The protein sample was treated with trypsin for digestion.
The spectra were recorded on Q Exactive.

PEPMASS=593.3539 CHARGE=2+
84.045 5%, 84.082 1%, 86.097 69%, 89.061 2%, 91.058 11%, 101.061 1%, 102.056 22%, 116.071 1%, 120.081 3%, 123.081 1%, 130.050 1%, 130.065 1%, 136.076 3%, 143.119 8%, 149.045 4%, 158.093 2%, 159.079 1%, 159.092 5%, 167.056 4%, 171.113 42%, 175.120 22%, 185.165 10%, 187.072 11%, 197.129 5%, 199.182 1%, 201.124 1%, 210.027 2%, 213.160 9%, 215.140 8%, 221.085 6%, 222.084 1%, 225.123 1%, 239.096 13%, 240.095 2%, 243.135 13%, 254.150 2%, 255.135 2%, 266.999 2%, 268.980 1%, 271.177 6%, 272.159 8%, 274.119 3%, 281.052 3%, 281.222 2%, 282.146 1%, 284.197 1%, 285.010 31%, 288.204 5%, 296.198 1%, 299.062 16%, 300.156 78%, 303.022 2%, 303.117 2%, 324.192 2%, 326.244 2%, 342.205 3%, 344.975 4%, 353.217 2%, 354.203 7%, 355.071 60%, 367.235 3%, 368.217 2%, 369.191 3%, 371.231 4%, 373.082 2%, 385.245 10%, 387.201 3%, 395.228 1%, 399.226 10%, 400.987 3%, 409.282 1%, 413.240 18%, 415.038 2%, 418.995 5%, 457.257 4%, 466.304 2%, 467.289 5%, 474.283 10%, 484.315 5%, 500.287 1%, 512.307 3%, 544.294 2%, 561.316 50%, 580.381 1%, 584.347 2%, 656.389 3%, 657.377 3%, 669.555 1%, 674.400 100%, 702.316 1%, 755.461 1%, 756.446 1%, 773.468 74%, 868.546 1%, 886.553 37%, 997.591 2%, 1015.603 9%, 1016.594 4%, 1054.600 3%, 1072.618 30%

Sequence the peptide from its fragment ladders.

With a charge of 2+, the precursor at m/z 593.3539 amounts to 1184.693 Da as a neutral molecule.

y ladder from the C-terminus, baseline water + proton = 19.018:
y1 175.120: +156.102 = R
y2 288.204: +113.084 = L/I
y3 474.283: +186.079 = W
y4 561.316: +87.033 = S
y5 674.400: +113.084 = L/I
y6 773.468: +99.068 = V
y7 886.553: +113.085 = L/I
y8 1015.603: +129.050 = E
y9 1072.618: +57.015 = G
The gap from the last y ion to the whole peptide (MH+) is 113.08, which corresponds to L/I

b fragments, read from the N-terminus, starting with one proton (1.007):
b2 171.113: +170.106 = a mass that would fit A + V, or G + L/I
b3 300.156: +129.043 = E
b4 413.240: +113.084 = L/I
b5 512.307: +99.067 = V

The matching peptide is LGELVLSWLR; 1184.692 Da is its calculated mass. Telling L from I takes more than these masses.

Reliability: 0.99
Peak identities: 175.12 = y1; 288.20 = y2; 474.28 = y3; 561.32 = y4; 674.40 = y5; 773.47 = y6; 886.55 = y7; 1015.60 = y8; 1072.62 = y9; 171.11 = b2; 300.16 = b3; 413.24 = b4; 512.31 = b5; 158.09 = y1-NH3; 271.18 = y2-NH3; 457.26 = y3-NH3; 544.29 = y4-NH3; 656.39 = y5-H2O; 657.38 = y5-NH3; 755.46 = y6-H2O; 756.45 = y6-NH3; 868.55 = y7-H2O; 997.59 = y8-H2O; 1054.60 = y9-H2O; 282.15 = b3-H2O; 395.23 = b4-H2O; 143.12 = a2; 272.16 = a3; 385.25 = a4; 484.32 = a5; 584.35 = p-H2O 2+; 185.17 = LV-CO internal; 187.07 = GE internal; 201.12 = LS internal; 213.16 = LV internal; 215.14 = EL-CO internal; 225.12 = EL-H2O internal; 243.14 = EL internal; 274.12 = SW internal; 324.19 = ELV-H2O internal; 326.24 = LVL internal; 342.21 = ELV internal; 369.19 = LSW-H2O internal; 387.20 = LSW internal; 399.23 = GELV internal; 500.29 = LSWL internal; 84.05 = immonium E-H2O; 86.10 = immonium L/I; 102.06 = immonium E; 159.09 = immonium W